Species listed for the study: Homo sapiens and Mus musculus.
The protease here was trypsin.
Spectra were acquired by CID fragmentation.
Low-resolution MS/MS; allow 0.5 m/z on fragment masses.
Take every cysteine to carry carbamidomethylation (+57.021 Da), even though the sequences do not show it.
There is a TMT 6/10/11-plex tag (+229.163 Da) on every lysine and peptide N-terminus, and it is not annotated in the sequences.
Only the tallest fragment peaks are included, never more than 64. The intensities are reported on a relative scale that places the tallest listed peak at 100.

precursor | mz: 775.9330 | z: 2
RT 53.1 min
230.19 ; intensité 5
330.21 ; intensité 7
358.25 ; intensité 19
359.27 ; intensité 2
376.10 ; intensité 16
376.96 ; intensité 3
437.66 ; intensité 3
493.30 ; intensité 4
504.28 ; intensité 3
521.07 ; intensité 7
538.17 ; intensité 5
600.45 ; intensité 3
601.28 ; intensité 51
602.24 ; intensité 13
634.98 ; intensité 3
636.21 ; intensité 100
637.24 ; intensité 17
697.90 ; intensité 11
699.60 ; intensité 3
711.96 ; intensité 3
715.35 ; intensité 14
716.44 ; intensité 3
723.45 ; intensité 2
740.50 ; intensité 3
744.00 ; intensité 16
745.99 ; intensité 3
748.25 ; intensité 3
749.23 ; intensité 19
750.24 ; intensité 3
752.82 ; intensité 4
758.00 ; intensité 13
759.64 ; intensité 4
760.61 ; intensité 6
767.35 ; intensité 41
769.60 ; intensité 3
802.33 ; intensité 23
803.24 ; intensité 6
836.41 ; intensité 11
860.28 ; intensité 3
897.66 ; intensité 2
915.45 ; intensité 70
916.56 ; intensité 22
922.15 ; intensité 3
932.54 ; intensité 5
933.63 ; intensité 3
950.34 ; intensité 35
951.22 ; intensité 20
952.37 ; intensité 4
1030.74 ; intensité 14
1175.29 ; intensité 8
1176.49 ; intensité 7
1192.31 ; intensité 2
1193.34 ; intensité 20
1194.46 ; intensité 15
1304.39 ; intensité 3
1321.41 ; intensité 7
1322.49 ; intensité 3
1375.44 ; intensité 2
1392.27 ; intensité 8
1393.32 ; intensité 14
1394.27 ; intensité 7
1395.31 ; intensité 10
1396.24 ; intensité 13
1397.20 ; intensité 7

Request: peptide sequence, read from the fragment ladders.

The precursor at m/z 775.9330, charge 2+, has a neutral mass of 1549.851 Da.

Here is the y series, read from the C-terminus and starting from water plus a proton (19.018):
y1 376.10: +357.08 = K(+229.16)
y3 601.28: +225.18 = a gap that may be P + Q (this step gives no order)
y4 715.35: +114.07 = N
y5 802.33: +86.98 = S
y6 915.45: +113.12 = L/I
y8 1193.34: +277.89 = a gap that may be D + Y, or F + M, or M + M(+15.99) (this step gives no order)
The last y ion falls 357.52 short of MH+, which corresponds to Q with the terminal +229.16

The b-ion series, read from the N-terminus, with a start of 1.007 (one proton):
b2 521.07: +520.06 = a gap that may be C(+57.02) + M, or Q + Y, after taking off the terminal +229.16 (this step gives no order)
b3 636.21: +115.14 = D
b4 749.23: +113.02 = L/I
b5 836.41: +87.18 = S
b6 950.34: +113.93 = N
b8 1175.29: +224.95 = a gap that may be P + Q (this step gives no order)
Subtract the last b ion from the whole peptide (MH+, less water): 357.56 = K(+229.16)

Given the precursor mass, the b ion at 521.07 and the y ion at 1193.34 break bonds that are 162.54 apart: Y

So far the sequence reads QYDLSN(224.95 Da)K, with masses in place of the unread parts. Each L may be isoleucine.

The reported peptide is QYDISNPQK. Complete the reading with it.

224.95: PQ, 225.111 by calculation
Calculated mass 1549.851 Da; observed 1549.851 Da.

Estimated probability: 99%
Matched peaks:
| m/z | ion |
|---|---|
| 376.10 | y1 |
| 601.28 | y3 |
| 715.35 | y4 |
| 802.33 | y5 |
| 915.45 | y6 |
| 1193.34 | y8 |
| 521.07 | b2 |
| 636.21 | b3 |
| 749.23 | b4 |
| 836.41 | b5 |
| 950.34 | b6 |
| 1175.29 | b8 |
| 932.54 | b6-H2O |
| 330.21 | a1 |
| 493.30 | a2 |
| 376.96 | y1 isotope |
| 602.24 | y3 isotope |
| 637.24 | b3 isotope |
| 716.44 | y4 isotope |
| 750.24 | b4 isotope |
| 803.24 | y5 isotope |
| 916.56 | y6 isotope |
| 933.63 | b6-H2O isotope |
| 951.22 | b6 isotope |
| 1194.46 | y8 isotope |